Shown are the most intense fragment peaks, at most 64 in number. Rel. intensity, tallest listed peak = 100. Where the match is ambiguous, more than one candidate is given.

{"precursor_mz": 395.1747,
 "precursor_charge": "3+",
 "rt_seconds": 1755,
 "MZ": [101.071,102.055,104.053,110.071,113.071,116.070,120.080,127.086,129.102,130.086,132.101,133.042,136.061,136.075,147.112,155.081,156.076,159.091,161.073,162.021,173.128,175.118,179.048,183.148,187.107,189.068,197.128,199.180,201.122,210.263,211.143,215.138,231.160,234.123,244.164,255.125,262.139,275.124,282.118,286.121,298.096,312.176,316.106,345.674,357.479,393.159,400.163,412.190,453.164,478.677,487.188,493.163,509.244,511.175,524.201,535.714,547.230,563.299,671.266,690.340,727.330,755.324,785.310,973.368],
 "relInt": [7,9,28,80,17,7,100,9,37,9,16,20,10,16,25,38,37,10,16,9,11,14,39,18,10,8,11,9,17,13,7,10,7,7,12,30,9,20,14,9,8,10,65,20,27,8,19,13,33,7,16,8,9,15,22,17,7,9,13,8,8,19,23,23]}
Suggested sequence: LPGMNFAHHC[+57.0215]
Match probability: 0.99
Modifications: carbamidomethylation on C10
Monoisotopic mass: 1182.5063 Da
Mass error: -3.4 ppm
Backbone bonds with an ion: 8 of 9
From protein: chitinase (LOC116287430, A0A6P8H3E3)
Protein positions: 86-95
Measured neutral mass: 1182.502 Da
Peptide ends: one end was not made by the enzyme
Order not shown by the fragments: G3-M4
Ion assignments:
* 104.05 = M immonium
* 110.07 = H immonium
* 120.08 = F immonium
* 127.09 = internal-PG-CO
* 133.04 = C(cam) immonium
* 155.08 = internal-PG
* 161.07 = internal-GM-CO
* 179.05 = y1
* 183.15 = a2
* 189.07 = internal-GM
* 211.14 = b2
* 275.12 = internal-HH
* 286.12 = internal-PGM
* 298.10 = y2-H2O
* 316.11 = y2
* 357.48 = y9+++
* 393.16 = y6++
* 400.16 = internal-PGMN
* 453.16 = y3
* 478.68 = y8-NH3++
* 487.19 = y8++
* 524.20 = y4
* 535.71 = y9++
* 547.23 = internal-PGMNF
* 671.27 = y5
* 785.31 = y6
* 973.37 = y8

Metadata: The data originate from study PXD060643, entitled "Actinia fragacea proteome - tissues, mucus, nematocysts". Sample: Actinia fragacea. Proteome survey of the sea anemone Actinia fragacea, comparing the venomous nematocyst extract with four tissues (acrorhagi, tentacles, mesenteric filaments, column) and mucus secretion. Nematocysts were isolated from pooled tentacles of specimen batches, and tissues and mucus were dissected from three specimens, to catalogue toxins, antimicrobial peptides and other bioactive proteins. Conditions of this sample: extract: SDT buffer protein extract, trypsin digest. The digest was prepared with trypsin. Acquisition details: instrument Q Exactive HF, fragmentation HCD.